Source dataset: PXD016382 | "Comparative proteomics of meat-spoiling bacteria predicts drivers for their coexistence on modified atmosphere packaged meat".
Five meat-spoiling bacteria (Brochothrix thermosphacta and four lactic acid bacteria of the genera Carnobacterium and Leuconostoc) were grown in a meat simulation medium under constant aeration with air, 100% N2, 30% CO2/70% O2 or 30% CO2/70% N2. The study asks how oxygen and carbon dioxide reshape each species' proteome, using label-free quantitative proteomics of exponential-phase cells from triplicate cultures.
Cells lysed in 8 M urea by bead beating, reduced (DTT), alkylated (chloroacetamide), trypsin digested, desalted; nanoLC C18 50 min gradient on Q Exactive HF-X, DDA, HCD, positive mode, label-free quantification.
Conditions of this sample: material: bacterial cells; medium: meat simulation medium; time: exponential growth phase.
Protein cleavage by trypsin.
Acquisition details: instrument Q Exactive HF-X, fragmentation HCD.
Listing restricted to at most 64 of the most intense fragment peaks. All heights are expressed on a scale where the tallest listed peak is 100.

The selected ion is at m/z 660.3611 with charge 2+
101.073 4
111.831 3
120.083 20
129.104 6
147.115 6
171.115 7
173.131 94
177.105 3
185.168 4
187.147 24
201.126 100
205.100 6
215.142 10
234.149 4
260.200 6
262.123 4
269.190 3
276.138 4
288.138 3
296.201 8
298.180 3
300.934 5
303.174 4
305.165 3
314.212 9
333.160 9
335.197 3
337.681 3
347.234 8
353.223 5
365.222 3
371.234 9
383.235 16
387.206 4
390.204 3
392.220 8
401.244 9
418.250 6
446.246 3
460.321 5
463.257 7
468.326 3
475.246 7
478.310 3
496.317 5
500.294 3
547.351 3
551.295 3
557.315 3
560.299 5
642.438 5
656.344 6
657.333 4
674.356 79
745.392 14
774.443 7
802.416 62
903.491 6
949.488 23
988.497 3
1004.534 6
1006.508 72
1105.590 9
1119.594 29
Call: TVIGFGAPNAGTSK - 99%
Calculated mass: 1318.6881 Da
Precursor error: +14.8 ppm
Bonds covered: 11 of 13
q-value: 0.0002
Source protein: Transketolase (tkt, A0AAW9JZU0)
Location: 247-260
Taxon: Carnobacterium maltaromaticum
Measured neutral mass: 1318.708 Da
Residues whose order the peaks leave open: T1-V2, P8-N9
Interpreted peaks:
ion	m/z
Imm-F	120.083
y1-H2O	129.104
y1	147.115
internal-IG	171.115
a2	173.131
internal-GF-CO	177.105
b2	201.126
internal-GF	205.100
y2	234.149
internal-GFG	262.123
internal-FGA	276.138
b3-H2O	296.201
b3	314.212
internal-GFGA	333.160
y3	335.197
y7++	337.681
b4-H2O	353.223
b4	371.234
y4	392.220
y5	463.257
y10++	475.246
b5-H2O	500.294
y12-H2O++	551.295
b6-H2O	557.315
y12++	560.299
y7-H2O	656.344
y7-NH3	657.333
y7	674.356
y8	745.392
y9	802.416
y10	949.488
y11-H2O	988.497
y11	1006.508
y12	1119.594
Probably mixed in: TLTTEVTALNEK (2+), giving b2 215.142, y3 390.204, y7 774.443, y8 903.491, y9 1004.534, y10 1105.590